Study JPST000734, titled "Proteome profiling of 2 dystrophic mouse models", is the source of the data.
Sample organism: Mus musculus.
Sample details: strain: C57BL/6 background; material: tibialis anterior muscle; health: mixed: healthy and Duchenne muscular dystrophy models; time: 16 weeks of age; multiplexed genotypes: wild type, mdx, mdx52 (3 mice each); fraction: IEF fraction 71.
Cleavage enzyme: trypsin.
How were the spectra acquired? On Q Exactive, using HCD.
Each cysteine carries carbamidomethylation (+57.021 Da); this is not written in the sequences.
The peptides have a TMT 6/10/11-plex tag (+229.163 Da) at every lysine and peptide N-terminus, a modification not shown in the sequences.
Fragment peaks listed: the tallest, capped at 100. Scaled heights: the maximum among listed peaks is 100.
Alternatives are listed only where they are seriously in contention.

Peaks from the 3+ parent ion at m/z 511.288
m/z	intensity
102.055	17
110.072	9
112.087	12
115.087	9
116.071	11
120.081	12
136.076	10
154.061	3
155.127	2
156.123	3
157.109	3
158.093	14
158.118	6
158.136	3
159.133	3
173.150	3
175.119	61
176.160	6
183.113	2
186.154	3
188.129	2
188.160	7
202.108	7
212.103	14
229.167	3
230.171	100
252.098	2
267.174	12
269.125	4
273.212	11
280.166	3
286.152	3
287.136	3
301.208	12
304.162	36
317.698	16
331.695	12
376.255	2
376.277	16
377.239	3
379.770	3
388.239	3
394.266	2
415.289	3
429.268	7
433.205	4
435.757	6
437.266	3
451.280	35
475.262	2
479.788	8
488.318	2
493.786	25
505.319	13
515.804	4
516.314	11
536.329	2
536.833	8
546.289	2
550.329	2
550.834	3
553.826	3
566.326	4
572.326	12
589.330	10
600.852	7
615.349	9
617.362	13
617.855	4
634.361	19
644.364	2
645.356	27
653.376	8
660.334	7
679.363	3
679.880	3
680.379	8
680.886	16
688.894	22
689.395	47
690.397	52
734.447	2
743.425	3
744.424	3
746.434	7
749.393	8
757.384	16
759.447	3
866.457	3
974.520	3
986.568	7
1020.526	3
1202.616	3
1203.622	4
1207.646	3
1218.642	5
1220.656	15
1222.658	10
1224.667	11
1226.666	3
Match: FRELPNIEER - almost certain, 99%
Mods: only the fixed ones
Monoisotopic mass: 1530.8357 Da
Share of listed intensity explained: 39%
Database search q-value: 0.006
From protein: Collagen alpha-3(VI) chain (Col6a3, E9PWQ3)
Residues: 1596-1605
Taxon: Mus musculus
Observed mass: 1530.842 Da
Peptide ends: one end was not made by the enzyme
Marked peaks:
175.119,y1
304.162,y2
433.205,y3
546.289,y4
660.334,y5
757.384,y6
377.239,b1
267.174,b2 2+
331.695,b3 2+
388.239,b4 2+
986.568,b6
493.786,b6 2+
550.329,b7 2+
157.109,y1-H2O
158.093,y1-NH3
286.152,y2-H2O
287.136,y2-NH3
516.314,b2-NH3
645.356,b3-NH3
102.055,immonium E
112.087,immonium R-NH3
120.081,immonium F
230.171,intact tag
550.834,b7 2+ isotope